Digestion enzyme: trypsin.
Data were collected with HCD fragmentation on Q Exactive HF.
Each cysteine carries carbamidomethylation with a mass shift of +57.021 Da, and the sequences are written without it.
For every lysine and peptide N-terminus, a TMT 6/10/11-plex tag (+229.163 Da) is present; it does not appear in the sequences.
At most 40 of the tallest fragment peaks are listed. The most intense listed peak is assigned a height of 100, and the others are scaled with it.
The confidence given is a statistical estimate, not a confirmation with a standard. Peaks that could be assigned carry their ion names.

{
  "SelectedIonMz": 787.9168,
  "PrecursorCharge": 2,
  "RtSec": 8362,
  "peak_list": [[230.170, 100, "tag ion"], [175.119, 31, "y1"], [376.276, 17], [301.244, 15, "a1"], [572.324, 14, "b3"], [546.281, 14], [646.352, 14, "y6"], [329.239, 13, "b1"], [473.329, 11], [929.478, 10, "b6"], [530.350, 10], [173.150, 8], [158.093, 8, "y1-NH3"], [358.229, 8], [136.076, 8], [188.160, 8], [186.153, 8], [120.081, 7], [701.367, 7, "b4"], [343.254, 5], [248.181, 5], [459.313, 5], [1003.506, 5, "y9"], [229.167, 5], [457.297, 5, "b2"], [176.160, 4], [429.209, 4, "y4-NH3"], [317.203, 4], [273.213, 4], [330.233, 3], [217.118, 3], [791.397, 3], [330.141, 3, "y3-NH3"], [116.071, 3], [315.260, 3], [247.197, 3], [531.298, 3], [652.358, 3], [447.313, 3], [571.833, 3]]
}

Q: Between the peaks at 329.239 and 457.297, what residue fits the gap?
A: The residue mass of glutamine (Q) is 128.059, which matches the gap of 128.058.

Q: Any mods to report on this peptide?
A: Modifications to report: none.

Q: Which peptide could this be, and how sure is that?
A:
1. VQDEIDTVVGDR: 0.99

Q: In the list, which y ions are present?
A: y1, y6 and y9.

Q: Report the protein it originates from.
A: Cytochrome P450 (EHUX00137_LOCUS42481, A0A7S3TQG1), residues 456 to 467 (not unique: other genes encoding it, 1).

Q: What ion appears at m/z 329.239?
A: m/z 329.239 is b1: the first residue (V), charge 1+.

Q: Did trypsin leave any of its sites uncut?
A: No missed sites.